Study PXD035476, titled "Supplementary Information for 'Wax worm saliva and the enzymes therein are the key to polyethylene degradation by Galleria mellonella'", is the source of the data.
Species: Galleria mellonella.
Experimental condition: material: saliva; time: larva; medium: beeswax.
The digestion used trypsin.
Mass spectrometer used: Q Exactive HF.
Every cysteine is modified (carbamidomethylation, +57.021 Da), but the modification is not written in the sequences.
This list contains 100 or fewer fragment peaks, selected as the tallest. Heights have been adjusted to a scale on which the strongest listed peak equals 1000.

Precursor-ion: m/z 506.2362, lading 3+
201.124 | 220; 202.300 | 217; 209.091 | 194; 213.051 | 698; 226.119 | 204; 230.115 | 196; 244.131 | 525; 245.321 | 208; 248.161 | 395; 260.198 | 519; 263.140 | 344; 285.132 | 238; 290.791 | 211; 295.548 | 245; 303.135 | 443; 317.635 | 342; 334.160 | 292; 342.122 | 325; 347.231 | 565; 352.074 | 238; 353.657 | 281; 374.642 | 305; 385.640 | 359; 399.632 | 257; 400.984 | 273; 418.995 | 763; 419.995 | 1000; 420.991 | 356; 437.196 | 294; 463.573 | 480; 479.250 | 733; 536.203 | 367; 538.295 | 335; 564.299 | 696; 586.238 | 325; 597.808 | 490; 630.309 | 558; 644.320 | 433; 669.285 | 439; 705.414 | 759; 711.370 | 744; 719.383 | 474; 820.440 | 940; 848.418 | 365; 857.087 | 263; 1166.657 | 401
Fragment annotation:
260.198,y_2 +LK
347.231,y_3 +S
705.414,y_7
820.440,y_8 +D
479.250,y_9^2+ +H
342.122,b_3 +GHM(ox)
536.203,b_10^2+
Possible identities:
1) GHM(ox)AM(ox)HDGTTVSLK | 99%
Mods: oxidation on M3 and oxidation on M5
Mass error: +3.8 ppm
Protein: Basic juvenile hormone-suppressible protein 1 (LOC113509921, A0A6J1WF64)
Position in protein: 355-368
Neutral mass: 1515.687 Da